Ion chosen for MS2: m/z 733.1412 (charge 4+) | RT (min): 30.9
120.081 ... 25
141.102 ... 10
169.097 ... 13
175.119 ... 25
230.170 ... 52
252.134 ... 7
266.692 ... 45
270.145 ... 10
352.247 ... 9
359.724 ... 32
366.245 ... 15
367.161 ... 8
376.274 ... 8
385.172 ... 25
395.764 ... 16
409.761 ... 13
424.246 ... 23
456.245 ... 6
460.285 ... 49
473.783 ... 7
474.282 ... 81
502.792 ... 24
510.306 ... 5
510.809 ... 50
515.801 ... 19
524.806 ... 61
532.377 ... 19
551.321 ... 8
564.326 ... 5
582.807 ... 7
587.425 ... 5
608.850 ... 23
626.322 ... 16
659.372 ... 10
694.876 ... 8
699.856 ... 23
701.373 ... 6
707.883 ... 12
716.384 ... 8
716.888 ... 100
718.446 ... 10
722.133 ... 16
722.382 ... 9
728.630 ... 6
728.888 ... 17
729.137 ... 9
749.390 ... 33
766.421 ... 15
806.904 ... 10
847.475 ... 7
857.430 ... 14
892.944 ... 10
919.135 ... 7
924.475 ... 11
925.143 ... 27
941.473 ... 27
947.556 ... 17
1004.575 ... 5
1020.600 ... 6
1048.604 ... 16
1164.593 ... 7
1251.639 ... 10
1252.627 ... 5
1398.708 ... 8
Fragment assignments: 175.12: y1 +R, 532.38: y2 +K[+229.1629], 266.69: y2^2+, 718.45: y4 +GE, 359.72: y4^2+, 424.25: y5^2+ +E, 582.81: y8^2+ +STE, 1251.64: y9 +S, 626.32: y9^2+, 1398.71: y10 +F, 699.86: y10^2+, 749.39: y11^2+ +V, 806.90: y12^2+ +D, 857.43: y13^2+ +T, 892.94: y14^2+ +A, 941.47: y15^2+ +P, 587.43: b1 +[+229.1629]-K[+229.1629], 366.25: b3^2+ +GS, 409.76: b4^2+ +S, 947.56: b5 +E, 474.28: b5^2+, 1048.60: b6 +T, 524.81: b6^2+, 608.85: b8^2+ +PA, 659.37: b9^2+ +T, 716.89: b10^2+ +D, 766.42: b11^2+ +V, 515.80: b6-18^2+, 564.33: b7-18^2+, 707.88: b10-18^2+, 728.63: parent-18^4+, 728.89: parent-17^4+, 141.10: int. PA-28, 169.10: int. PA, 252.13: int. TPA-18, 270.15: int. TPA, 385.17: int. PATD, 120.08: immonium F, 230.17: cleaved tag, 729.14: parent-17^4+ isotope
Call: [+229.1629]-K[+229.1629]GSSETPATDVFSSTEEGEK[+229.1629]R - 99%
PTMs: a TMT 6/10/11-plex tag on the N-terminus, a TMT 6/10/11-plex tag on K1 and a TMT 6/10/11-plex tag on K20
Monoisotopic mass: 2928.5285 Da
Mass error: +2.5 ppm
Matched intensity: 74%
Backbone bonds with an ion: 16 of 20
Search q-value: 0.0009
Protein's organism: Mus musculus
Observed mass: 2928.536 Da

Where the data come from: Biological source: Mus musculus. Sample details: strain: C57BL/6 background; material: tibialis anterior muscle; health: mixed: healthy and Duchenne muscular dystrophy models; time: 80 weeks of age; multiplexed genotypes: wild type, mdx, mdx52 (3 mice each); fraction: IEF fraction 58. The peptides come from proteins digested with trypsin. The peptide ions were fragmented by HCD; the mass spectrometer was Q Exactive.